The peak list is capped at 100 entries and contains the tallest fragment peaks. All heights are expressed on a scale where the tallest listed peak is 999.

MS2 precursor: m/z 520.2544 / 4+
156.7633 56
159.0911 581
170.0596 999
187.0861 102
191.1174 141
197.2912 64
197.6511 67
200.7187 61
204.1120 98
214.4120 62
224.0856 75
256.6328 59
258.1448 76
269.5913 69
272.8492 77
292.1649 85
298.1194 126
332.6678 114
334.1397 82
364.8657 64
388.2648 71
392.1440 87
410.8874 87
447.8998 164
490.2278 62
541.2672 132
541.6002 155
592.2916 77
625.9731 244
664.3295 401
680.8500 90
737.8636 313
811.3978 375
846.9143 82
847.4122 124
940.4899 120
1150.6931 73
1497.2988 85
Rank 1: WQAAFDEYKKFPEYQK
Confidence in the match: 90%
Calculated mass: 2076.9945 Da; From protein: Heme A synthase (ctaA, A5FA69); Order not shown by the fragments: W1-A3, D6-E7, Y8-K10, P12-K16
Fragment ions: [(159.0911, "W immonium"), (258.1448, "y(2)-NH3"), (298.1194, "b(2)-NH3"), (332.6678, "y(5)++"), (334.1397, "internal AFD"), (392.1440, "internal FDE"), (410.8874, "y(9)+++"), (541.2672, "y(12)+++"), (541.6002, "y(12)+++ M+1"), (664.3295, "y(5)"), (737.8636, "y(11)++"), (811.3978, "y(6)"), (846.9143, "y(13)++"), (847.4122, "y(13)++ M+1")]

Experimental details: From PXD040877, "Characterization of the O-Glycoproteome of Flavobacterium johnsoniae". The sample was prepared from Flavobacterium johnsoniae UW101. Sample conditions: strain: UW101; extract: SDS-PAGE gel bands, trypsin digest. Protein digestion was performed with trypsin. Tandem mass spectra were obtained on Orbitrap Fusion Lumos.